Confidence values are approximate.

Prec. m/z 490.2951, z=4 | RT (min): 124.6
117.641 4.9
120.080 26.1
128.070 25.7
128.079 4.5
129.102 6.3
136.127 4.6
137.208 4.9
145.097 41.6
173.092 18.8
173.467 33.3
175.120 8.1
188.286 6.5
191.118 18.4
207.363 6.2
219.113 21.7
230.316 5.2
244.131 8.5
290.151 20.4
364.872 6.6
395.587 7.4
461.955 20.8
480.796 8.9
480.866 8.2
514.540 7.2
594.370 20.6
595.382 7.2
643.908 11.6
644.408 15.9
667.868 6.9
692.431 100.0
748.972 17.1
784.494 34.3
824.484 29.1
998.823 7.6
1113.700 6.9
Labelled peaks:
ion	m/z
y1	175.12
y9^2	594.37
y10^2	643.91
y11^2	692.43
y11^3	461.96
y12^2	748.97
y13^2	784.49
b2	173.09
b3	244.13
y2-NH3^2	128.08
a2	145.10
internal-AF-CO	191.12
internal-AF	219.11
internal-AAF	290.15
F immonium	120.08
y10^2 13C	644.41
Shortlist:
1) TAAFALPVLERLIYKPR | near certain
Molecular formula: C93H152N24O22
Theoretical neutral mass: 1957.1513 Da
Precursor error: -0.0 ppm
Cleavages seen: 8 of 16
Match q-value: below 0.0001
Source protein: Probable ATP-dependent RNA helicase DDX27 (DDX27, Q96GQ7)
Location: 238-254
Organism: Homo sapiens
Precursor neutral mass: 1957.151 Da
Residues whose order the peaks leave open: T1-A2, L9-P16

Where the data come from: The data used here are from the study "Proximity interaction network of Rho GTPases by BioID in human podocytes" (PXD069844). The sample was taken from Homo sapiens. Conditions of this sample: material: immortalized podocytes, streptavidin pulldown. Proteins were subjected to digestion with trypsin. What were the spectra measured on? Orbitrap Fusion.